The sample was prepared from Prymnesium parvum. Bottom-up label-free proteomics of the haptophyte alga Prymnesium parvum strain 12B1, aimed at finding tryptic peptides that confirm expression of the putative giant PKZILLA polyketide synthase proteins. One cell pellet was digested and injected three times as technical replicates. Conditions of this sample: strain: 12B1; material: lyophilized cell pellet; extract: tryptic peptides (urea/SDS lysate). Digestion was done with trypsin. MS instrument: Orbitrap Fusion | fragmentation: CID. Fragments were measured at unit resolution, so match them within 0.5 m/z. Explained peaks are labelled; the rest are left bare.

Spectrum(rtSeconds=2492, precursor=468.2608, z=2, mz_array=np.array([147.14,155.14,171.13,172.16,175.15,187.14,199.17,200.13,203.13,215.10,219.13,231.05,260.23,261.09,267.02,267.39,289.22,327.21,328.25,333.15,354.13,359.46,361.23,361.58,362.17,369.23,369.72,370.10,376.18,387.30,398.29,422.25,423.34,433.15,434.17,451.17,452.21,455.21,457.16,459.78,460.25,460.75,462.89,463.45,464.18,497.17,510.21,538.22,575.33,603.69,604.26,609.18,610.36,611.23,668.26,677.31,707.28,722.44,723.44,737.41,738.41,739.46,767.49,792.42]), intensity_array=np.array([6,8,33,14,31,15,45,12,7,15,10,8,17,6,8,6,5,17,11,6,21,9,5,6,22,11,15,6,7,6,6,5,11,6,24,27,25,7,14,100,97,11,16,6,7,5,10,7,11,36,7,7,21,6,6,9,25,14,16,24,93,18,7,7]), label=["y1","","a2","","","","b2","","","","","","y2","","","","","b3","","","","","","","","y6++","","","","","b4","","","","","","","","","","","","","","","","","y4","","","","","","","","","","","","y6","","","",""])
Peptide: VVQAYDLK
How sure: 0.98
Modified residues: none | Explained intensity: 15% | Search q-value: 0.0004 | Taxon: Prymnesium parvum | Neutral mass: 934.507 Da | Residues the ladder does not order: Y5-D6